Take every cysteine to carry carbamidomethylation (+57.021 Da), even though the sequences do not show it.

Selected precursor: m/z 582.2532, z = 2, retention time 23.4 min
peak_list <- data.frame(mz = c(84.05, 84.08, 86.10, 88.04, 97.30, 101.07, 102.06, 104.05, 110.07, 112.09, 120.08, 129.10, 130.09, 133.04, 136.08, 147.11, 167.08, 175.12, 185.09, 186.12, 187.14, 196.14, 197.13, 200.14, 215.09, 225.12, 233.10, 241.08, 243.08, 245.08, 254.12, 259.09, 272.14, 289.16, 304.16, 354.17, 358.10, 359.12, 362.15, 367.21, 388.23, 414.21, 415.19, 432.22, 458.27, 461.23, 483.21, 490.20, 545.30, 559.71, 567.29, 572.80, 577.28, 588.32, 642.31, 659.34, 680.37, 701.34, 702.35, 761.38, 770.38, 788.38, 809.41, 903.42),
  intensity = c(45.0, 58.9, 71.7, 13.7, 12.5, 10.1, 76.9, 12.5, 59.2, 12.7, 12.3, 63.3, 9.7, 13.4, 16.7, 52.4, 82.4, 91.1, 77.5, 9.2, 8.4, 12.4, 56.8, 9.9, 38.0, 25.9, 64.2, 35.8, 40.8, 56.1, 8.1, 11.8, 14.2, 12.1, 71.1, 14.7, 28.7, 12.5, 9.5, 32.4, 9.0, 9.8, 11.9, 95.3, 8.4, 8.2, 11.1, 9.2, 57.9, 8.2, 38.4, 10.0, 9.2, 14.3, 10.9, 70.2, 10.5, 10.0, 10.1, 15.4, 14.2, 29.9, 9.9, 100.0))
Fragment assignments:
903.42	y_7
432.22	y_3
175.12	y_1
102.06	a_1
86.10	immonium L/I
304.16	y_2
659.34	y_5
233.10	a_2
545.30	y_4
245.08	int DE
84.05	immonium E-H2O
243.08	b_2-H2O
788.38	y_6
358.10	b_3-H2O
770.38	y_6-H2O
88.04	immonium D
112.09	immonium R-NH3
104.05	immonium M
359.12	int DEN
415.19	y_3-NH3
642.31	y_5-NH3
101.07	immonium Q
414.21	y_3-H2O
Rank 1: EMDENLQER
Probability correct: 0.99
PTMs: none
Formula: C45H74N14O20S
Calculated monoisotopic mass: 1162.4925 Da
Precursor mass error: -0.5 ppm
Share of listed intensity explained: 52%
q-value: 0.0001
Protein match: Immune mapped protein 2 N-terminal domain-containing protein (TGGT1_253820, A0A125YVL0)
Location: 24-32
Measured neutral mass: 1162.492 Da
Residues the ladder does not order: E1-M2

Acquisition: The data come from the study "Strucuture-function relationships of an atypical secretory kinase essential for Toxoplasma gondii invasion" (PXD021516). The analysed material came from Toxoplasma gondii GT1. Enzyme used for proteolysis: trypsin. Acquisition was done on Q Exactive Plus.